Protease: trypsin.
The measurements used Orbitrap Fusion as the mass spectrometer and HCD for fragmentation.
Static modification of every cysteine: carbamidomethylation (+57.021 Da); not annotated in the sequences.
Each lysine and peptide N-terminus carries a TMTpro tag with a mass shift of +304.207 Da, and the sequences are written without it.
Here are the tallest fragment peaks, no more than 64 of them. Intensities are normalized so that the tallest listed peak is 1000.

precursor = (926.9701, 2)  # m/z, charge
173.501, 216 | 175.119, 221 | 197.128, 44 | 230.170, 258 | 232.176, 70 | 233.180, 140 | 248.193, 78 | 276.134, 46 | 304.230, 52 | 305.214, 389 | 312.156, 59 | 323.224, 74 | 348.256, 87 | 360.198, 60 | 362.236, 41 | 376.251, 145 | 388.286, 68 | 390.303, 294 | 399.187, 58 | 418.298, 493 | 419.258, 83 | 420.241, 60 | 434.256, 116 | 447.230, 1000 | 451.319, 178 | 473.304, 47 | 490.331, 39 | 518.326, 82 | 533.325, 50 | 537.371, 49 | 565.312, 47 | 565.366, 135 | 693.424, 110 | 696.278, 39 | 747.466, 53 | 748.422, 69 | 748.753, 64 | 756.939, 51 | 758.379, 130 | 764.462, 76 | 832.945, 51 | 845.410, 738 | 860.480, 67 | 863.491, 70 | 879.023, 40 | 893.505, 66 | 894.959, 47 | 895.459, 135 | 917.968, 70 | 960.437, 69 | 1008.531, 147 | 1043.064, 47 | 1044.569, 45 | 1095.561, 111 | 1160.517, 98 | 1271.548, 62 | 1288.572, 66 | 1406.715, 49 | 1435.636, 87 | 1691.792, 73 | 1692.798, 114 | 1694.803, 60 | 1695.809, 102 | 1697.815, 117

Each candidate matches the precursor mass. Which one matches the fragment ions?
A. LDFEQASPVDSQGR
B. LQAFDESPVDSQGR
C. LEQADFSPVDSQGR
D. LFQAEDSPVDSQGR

Answer: D
b and y ions matched: 11 for A, 11 for B, 10 for C and 17 for D.

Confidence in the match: firm, 99%
Annotated peaks: 175.119: y(1), 197.128: int PV, 276.134: int FQ, 305.214: whole tag, 312.156: int PVD, 360.198: y(3), 390.303: a(1), 399.187: int DSPV, 418.298: b(1), 447.230: y(4), 537.371: a(2), 565.366: b(2), 693.424: b(3), 758.379: y(7), 764.462: b(4), 845.410: y(8), 893.505: b(5), 917.968: p-H2O^2+, 960.437: y(9), 1008.531: b(6), 1095.561: b(7), 1160.517: y(11), 1271.548: y(12)-NH3, 1288.572: y(12), 1406.715: b(10), 1435.636: y(13)